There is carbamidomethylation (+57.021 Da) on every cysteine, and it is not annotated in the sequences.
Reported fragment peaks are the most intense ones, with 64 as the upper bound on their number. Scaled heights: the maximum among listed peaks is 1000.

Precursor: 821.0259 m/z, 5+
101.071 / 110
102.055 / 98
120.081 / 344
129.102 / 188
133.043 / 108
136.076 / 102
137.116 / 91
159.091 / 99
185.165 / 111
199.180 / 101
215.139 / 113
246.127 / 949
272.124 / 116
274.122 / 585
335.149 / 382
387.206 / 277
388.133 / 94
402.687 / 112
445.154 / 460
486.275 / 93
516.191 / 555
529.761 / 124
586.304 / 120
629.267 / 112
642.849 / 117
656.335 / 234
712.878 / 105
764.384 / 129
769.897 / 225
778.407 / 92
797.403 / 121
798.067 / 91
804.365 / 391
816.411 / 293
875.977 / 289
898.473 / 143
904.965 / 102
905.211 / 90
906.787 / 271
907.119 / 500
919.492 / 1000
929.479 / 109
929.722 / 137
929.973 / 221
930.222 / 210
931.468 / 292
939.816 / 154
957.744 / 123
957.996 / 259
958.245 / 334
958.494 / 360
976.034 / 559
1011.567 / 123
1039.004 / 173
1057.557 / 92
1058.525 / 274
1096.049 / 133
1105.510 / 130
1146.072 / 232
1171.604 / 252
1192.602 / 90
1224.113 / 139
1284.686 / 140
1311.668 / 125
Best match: CIIVEEGKEILVGDVGVTITDPFKHFVGMLPEKDCR, probability 90%
Calculated mass: 4100.0785 Da
Precursor error: +3.6 ppm
Share of listed intensity explained: 50%
From protein: Destrin (DSTN, P60981)
Protein positions: 46-81
Taxon: Homo sapiens
Precursor neutral mass: 4100.093 Da
Identified fragments:
  102.055 Imm-E
  120.081 Imm-F
  133.043 a(1)
  215.139 internal-TI
  246.127 a(2)
  272.124 internal-VGD
  274.122 b(2)
  335.149 y(2)
  387.206 b(3)
  402.687 y(6)^2+
  486.275 b(4)
  529.761 b(9)^2+
  586.304 b(10)^2+
  642.849 b(11)^2+
  764.384 y(19)^3+
  769.897 b(14)-NH3^2+
  778.407 b(14)^2+
  797.403 y(20)^3+
  804.365 y(6)
  816.411 y(21)^3+
  906.787 y(24)^3+
  907.119 y(24)^3+ isotope
  929.479 b(8)
  939.816 y(25)^3+
  1039.004 y(17)^2+
  1058.525 b(9)
  1105.510 y(9)
  1146.072 y(19)^2+
  1171.604 b(10)
  1224.113 y(21)^2+
  1284.686 b(11)

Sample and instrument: Derived from Homo sapiens. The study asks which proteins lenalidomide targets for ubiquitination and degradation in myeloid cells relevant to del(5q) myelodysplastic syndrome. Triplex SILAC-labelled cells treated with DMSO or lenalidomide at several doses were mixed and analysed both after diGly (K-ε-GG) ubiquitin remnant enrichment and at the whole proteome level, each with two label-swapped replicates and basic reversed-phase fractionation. The digesting enzyme was trypsin. Fragmentation technique: HCD.